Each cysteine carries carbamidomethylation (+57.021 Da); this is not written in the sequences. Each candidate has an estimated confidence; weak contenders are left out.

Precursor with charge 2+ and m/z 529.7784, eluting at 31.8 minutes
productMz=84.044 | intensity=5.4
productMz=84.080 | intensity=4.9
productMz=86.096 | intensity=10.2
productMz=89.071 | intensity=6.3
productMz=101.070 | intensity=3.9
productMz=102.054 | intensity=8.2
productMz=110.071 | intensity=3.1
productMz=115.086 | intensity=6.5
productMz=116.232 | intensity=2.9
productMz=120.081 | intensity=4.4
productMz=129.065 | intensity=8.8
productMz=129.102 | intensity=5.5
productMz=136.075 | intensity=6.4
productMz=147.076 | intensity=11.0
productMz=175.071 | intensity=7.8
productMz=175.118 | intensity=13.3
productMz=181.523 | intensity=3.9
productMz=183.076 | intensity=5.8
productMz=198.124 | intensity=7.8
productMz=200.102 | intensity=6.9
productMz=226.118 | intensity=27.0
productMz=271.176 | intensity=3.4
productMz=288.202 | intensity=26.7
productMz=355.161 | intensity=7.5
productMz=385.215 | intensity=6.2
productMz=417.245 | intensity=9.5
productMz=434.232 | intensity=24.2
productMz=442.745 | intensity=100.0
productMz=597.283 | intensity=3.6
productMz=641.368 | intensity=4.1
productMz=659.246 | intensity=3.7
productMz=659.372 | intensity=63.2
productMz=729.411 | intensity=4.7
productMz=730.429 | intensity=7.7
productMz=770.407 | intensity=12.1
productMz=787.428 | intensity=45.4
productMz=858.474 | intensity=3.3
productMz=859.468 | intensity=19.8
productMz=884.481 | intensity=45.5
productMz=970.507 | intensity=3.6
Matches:
1. SSPQELEIR (secure, 99%)
Formula: C44H75N13O17; Calculated mass: 1057.5404 Da; Error: +1.8 ppm; Backbone bonds with an ion: 6 of 8; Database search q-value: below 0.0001; Protein's organism: Toxoplasma gondii; Neutral mass: 1057.542 Da
Ions assigned: 84.044 = E-H2O immonium, 86.096 = L/I immonium, 101.070 = Q immonium, 102.054 = E immonium, 147.076 = a2, 175.071 = b2, 175.118 = y1, 198.124 = internal PQ-CO, 226.118 = internal PQ, 271.176 = y2-NH3, 288.202 = y2, 355.161 = internal PQE, 385.215 = y6-H2O++, 417.245 = y3, 434.232 = y7-NH3++, 442.745 = y7++, 597.283 = internal PQELE, 659.372 = y5, 770.407 = y6-NH3, 787.428 = y6, 884.481 = y7

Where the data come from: Species: Toxoplasma gondii ME49. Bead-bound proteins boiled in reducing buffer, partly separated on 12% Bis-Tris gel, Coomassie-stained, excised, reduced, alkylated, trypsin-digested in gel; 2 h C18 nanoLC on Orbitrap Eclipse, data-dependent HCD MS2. The sample: strain: ME49; extract: in-gel tryptic digest. Digestion protease: trypsin. Tandem mass spectra were obtained on Orbitrap Eclipse.